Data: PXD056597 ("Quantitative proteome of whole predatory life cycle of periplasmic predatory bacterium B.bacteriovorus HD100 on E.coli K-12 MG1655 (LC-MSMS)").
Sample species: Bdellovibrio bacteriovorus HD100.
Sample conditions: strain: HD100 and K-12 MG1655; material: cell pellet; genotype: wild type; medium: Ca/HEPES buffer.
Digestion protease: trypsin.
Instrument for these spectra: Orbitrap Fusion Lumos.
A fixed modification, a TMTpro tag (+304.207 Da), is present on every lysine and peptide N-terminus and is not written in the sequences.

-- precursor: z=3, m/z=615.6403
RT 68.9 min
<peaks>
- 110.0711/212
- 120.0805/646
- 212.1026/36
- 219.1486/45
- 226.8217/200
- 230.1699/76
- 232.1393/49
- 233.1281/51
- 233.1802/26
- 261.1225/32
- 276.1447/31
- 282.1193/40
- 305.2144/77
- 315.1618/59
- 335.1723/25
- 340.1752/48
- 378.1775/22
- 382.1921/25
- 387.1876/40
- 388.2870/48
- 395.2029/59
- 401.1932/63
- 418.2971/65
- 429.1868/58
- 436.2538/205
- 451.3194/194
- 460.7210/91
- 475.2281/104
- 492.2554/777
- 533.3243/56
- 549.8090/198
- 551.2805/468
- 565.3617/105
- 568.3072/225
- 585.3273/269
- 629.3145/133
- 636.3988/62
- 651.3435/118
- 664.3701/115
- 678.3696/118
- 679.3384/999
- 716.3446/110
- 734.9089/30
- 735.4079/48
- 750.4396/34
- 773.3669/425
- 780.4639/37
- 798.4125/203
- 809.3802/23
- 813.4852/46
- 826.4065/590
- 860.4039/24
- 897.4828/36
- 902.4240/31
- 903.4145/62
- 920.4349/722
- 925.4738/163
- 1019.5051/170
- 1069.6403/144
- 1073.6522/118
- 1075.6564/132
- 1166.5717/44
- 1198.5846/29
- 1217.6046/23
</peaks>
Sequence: MDQFVFGSHPYGR
ID confidence: very strong
Mods: only the fixed ones | Chemical formula: C78[13C]7H122N20[15N]2O22S | Theoretical neutral mass: 1843.9000 Da | Matched intensity: 72% | Backbone bonds with an ion: 11 of 12 | Protein match: Peptidase, M16 family (Bd1078, Q6MNZ4) | Protein positions: 189-201 | Species: Bdellovibrio bacteriovorus | Measured neutral mass: 1843.899 Da | Order taken from the database: G12-R13
Matched peaks: 232.1393 y2 +GR | 395.2029 y3 +Y | 492.2554 y4 +P | 629.3145 y5 +H | 315.1618 y5(2+) | 716.3446 y6 +S | 773.3669 y7 +G | 387.1876 y7(2+) | 920.4349 y8 +F | 460.7210 y8(2+) | 1019.5051 y9 +V | 1166.5717 y10 +F | 436.2538 b1 +M | 551.2805 b2 +D | 679.3384 b3 +Q | 826.4065 b4 +F | 925.4738 b5 +V | 378.1775 y3-NH3 | 475.2281 y4-NH3 | 902.4240 y8-H2O | 903.4145 y8-NH3 | 809.3802 b4-NH3 | 1198.5846 b8-H2O | 651.3435 a3 | 798.4125 a4 | 897.4828 a5 | 233.1281 int PY-CO | 261.1225 int PY | 282.1193 int GSH | 429.1868 int FGSH | 110.0711 imm. H | 120.0805 imm. F | 305.2144 intact tag